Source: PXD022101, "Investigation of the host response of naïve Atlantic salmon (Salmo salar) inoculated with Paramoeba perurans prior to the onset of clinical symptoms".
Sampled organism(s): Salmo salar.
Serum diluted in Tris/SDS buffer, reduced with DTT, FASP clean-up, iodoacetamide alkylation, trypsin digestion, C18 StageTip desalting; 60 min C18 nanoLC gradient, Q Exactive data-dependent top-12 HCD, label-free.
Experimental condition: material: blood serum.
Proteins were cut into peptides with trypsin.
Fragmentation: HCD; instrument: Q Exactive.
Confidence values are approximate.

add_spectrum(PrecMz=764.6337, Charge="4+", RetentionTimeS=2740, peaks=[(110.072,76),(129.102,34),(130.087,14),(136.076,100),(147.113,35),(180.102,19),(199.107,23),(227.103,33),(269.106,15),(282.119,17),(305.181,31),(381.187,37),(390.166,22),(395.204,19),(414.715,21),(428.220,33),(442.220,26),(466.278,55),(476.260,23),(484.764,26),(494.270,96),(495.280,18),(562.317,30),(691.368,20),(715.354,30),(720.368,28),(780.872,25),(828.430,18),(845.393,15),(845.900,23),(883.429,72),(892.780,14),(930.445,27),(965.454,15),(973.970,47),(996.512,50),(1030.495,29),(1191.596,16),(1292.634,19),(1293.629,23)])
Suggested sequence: VGSHIPEYLLSGLEMHTSLYHESGLSAK
Confidence in the match: confident, 99%
Molecular formula: C136H211N35O43S
Precursor mass error: -2.1 ppm
Neutral mass: 3054.506 Da
Ion assignments: {"110.072": "immonium H", "129.102": "a(2)", "130.087": "y(1)-NH3", "136.076": "immonium Y", "147.113": "y(1)", "199.107": "internal PE-CO", "227.103": "internal PE", "269.106": "internal MH", "282.119": "internal GSH", "305.181": "y(3)", "381.187": "b(4)", "390.166": "internal PEY", "395.204": "internal GSHI", "414.715": "y(8) 2+", "442.220": "b(8) 2+", "466.278": "a(5)", "476.260": "b(5)-H2O", "494.270": "b(5)", "562.317": "y(6)", "691.368": "y(7)", "715.354": "y(13) 2+", "720.368": "b(7)", "780.872": "y(14) 2+", "828.430": "y(8)", "845.393": "y(15) 2+", "845.900": "y(15) 2+ 13C", "883.429": "b(8)", "930.445": "y(17) 2+", "965.454": "y(18)-NH3 2+", "973.970": "y(18) 2+", "996.512": "b(9)", "1030.495": "y(19) 2+", "1191.596": "y(11)", "1292.634": "y(12)", "1293.629": "y(12) 13C"}